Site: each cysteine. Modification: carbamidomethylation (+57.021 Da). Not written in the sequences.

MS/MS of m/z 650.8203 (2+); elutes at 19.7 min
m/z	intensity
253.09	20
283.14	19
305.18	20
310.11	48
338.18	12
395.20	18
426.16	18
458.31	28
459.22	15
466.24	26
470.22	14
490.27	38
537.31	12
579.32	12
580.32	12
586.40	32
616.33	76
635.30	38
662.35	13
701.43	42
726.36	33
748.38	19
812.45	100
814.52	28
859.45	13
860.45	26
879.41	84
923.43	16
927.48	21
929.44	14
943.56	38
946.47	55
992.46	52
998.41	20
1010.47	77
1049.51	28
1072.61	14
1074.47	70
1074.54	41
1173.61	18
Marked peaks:
338.18,y2+ +YR
466.24,y3+ +Q
579.32,y4+ +L
726.36,y5+ +M[+15.9949]
1074.47,y8+ +SNM[+15.9949]
923.43,y7-CH4SO+
1010.47,y8-CH4SO+
ID: LLSNM[+15.9949]M[+15.9949]LQYR, probability 0.90
PTMs: oxidation on M5 and oxidation on M6; Elemental formula: C55H93N15O17S2; Calculated mass: 1299.6315 Da; Precursor mass error: -4.2 ppm; Share of listed intensity explained: 19%; Protein: Proteasome subunit beta type-8 (Psmb8, P28063); Position in protein: 154-163; Species: Mus musculus; Observed mass: 1299.626 Da
Probable co-eluting peptide: YFDEISQDTGK (2+), giving b3+ 426.16, y6+ 635.30, y7+ 748.38, b8+ 998.41

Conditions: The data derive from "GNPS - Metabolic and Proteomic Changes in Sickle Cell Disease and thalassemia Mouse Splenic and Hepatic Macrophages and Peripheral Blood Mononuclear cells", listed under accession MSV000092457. The sample was sourced from Mus musculus. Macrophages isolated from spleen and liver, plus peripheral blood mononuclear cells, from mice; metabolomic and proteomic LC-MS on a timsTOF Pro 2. The digest was prepared with trypsin. Spectra were acquired on timsTOF Pro 2.